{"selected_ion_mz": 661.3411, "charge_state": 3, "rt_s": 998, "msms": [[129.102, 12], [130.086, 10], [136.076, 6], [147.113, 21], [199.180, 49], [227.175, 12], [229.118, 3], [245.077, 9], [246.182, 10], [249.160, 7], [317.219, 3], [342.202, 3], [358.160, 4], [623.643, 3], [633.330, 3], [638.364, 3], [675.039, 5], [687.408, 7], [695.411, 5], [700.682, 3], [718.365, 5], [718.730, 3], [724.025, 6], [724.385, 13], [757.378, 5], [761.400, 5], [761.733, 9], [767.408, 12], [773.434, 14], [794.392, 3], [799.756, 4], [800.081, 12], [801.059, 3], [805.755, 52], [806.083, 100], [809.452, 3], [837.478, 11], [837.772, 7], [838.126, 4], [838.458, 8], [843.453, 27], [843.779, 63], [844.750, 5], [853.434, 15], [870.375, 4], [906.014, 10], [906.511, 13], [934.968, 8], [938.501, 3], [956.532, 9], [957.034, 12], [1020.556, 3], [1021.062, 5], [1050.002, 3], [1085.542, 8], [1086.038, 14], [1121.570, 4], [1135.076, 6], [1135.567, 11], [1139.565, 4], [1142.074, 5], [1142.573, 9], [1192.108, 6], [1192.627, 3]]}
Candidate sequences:
1. IYGNVEGKVTSDRC(+71.04)ELK 35%
Precursor neutral mass: 1981.001 Da
Labelled peaks:
y1: 147.113
y9: 1121.570
y12^2: 718.365
y15^2: 853.434
y16^2: 934.968
y16^3: 623.643
y1-H2O: 129.102
y1-NH3: 130.086
a2: 249.160
imm(Y): 136.076

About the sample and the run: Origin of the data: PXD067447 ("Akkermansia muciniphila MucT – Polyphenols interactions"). The sample material stems from Akkermansia muciniphila ATCC BAA-835. The sample: strain: MucT (ATCC BAA-835); material: cells; medium: basal medium; treatment: vehicle control; time: 12 h. Proteolytic enzyme: trypsin. Spectra were recorded on Orbitrap Exploris 480 using HCD fragmentation.